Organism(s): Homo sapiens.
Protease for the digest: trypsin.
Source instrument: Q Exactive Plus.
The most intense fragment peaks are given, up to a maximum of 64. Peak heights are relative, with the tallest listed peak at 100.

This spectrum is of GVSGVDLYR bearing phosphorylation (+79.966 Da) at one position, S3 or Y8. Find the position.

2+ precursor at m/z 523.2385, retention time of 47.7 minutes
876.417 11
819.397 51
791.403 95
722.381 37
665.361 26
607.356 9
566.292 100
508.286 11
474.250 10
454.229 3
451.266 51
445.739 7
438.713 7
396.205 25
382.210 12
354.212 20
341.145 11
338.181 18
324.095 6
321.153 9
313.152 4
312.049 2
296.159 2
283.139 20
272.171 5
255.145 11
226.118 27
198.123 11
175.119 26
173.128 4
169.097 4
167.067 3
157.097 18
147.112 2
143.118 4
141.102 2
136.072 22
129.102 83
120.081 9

GVS[+79.9663]GVDLYR, with S3 as the site. y3 at 451.266, y4 at 566.292 and y6 at 722.381 can be matched with the modification on S3, but not with it on Y8.

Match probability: 0.99
Fragment matches: 129.102 -> a2, 157.097 -> b2, 175.119 -> y1, 226.118 -> b3-H3PO4, 283.139 -> b4-H3PO4, 321.153 -> y2-NH3, 324.095 -> b3, 338.181 -> y2, 382.210 -> b5-H3PO4, 396.205 -> y7-H3PO4^2, 445.739 -> y8-H3PO4^2, 451.266 -> y3, 474.250 -> precursor-H3PO4^2, 566.292 -> y4, 665.361 -> y5, 722.381 -> y6, 791.403 -> y7-H3PO4